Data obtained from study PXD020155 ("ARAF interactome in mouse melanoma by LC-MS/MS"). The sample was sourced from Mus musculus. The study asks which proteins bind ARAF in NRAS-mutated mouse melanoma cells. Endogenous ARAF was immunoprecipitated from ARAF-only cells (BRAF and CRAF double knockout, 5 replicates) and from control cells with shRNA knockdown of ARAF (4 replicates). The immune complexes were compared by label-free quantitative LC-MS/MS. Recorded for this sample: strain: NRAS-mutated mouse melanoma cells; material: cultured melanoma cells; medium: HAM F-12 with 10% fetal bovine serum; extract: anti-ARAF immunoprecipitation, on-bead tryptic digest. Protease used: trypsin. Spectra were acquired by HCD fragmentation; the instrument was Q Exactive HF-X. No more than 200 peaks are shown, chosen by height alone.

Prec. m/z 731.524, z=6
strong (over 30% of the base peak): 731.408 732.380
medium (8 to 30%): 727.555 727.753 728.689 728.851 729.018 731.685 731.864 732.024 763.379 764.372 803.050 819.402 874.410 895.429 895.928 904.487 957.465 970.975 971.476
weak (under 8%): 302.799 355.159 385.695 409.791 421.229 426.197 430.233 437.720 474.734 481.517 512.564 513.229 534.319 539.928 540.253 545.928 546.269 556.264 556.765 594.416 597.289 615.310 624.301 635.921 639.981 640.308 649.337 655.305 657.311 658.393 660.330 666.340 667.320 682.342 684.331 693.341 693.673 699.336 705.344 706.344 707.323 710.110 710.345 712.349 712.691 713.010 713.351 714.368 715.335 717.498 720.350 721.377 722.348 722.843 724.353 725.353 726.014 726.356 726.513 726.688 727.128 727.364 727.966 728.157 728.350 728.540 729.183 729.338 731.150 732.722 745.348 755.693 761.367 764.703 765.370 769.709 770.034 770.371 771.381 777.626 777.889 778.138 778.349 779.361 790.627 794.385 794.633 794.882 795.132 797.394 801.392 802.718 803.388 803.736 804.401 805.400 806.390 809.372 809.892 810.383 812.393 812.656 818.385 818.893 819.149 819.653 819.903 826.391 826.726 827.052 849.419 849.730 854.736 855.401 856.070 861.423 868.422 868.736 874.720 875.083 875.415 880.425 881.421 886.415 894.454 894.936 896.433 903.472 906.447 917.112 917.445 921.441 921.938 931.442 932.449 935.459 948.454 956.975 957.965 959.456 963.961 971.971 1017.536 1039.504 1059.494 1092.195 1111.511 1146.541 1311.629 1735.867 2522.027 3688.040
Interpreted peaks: 421.229 y3, 534.319 y4, 649.337 y5, 763.379 y6, 948.454 y8, 474.734 y8++, 1111.511 y9, 556.264 y9++, 818.385 y14++, 545.928 y14+++, 660.330 y18+++, 769.709 y22+++, 921.441 b15++, 970.975 b16++, 1039.504 b17++, 693.341 b17+++, 712.349 b18+++, 764.372 b20+++, 802.718 b21+++, 826.391 b22+++, 855.401 b23+++, 874.410 b24+++, 917.112 b25+++, 931.442 y8-NH3, 597.289 y10-NH3++, 761.367 y13-NH3++, 809.372 y14-H2O++, 809.892 y14-NH3++, 849.419 b7-H2O, 1059.494 b18-NH3++, 728.689 precursor-NH3^6, 355.159 internal PQE, 426.197 internal PQEA, 640.308 internal PEYLH, 556.765 y9++ isotope, 693.673 b17+++ isotope, 728.851 precursor-NH3^6 isotope, 729.018 precursor-NH3^6 2nd isotope, 729.183 precursor-NH3^6 3rd isotope, 764.703 b20+++ isotope, 803.050 b21+++ isotope, 803.388 b21+++ 2nd isotope, 818.893 y14++ isotope, 826.726 b22+++ isotope, 917.445 b25+++ isotope, 921.938 b15++ isotope, 932.449 y8-NH3 isotope, 971.476 b16++ isotope, 971.971 b16++ 2nd isotope
Hits:
1. APEYLHRFYGRNSSYVHGGVDASGKPQEAVYGQNDIHHK, 90%
PTMs: none
Molecular formula: C194H283N59O59
Taxon: Mus musculus